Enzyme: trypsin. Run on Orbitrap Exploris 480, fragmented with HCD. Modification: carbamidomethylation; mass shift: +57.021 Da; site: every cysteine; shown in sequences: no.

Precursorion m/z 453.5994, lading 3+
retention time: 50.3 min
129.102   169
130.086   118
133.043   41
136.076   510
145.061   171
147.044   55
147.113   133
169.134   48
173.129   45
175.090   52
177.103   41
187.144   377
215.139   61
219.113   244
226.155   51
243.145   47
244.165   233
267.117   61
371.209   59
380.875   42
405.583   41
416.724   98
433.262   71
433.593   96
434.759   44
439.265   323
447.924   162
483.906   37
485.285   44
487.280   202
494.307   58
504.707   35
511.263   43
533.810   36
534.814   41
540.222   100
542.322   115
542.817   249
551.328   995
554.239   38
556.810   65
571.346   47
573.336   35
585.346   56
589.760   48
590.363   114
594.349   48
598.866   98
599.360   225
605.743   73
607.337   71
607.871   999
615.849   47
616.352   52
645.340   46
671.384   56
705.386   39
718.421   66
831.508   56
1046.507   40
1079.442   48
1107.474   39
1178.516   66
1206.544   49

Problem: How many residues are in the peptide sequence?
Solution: Its length is 11 residues.

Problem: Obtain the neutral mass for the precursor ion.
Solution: M = (m/z − 1.00728) × 3 = 1357.776 Da.

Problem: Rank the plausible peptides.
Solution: (+43.01)-TLNRIQSRISK, fairly high

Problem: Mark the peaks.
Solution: y1-H2O (129.102), y1-NH3 (130.086), b1 (145.061), y1 (147.113), y10^3 (405.583), precursor-NH3^3 (447.924), internal RIQS (485.285), y8^2 (494.307), b4-NH3 (511.263), y9-H2O^2 (542.322), y9-NH3^2 (542.817), y9^2 (551.328), y5-NH3 (573.336), y5 (590.363), y10-H2O^2 (598.866), y10-NH3^2 (599.360), y10^2 (607.871), y6 (718.421), y7 (831.508)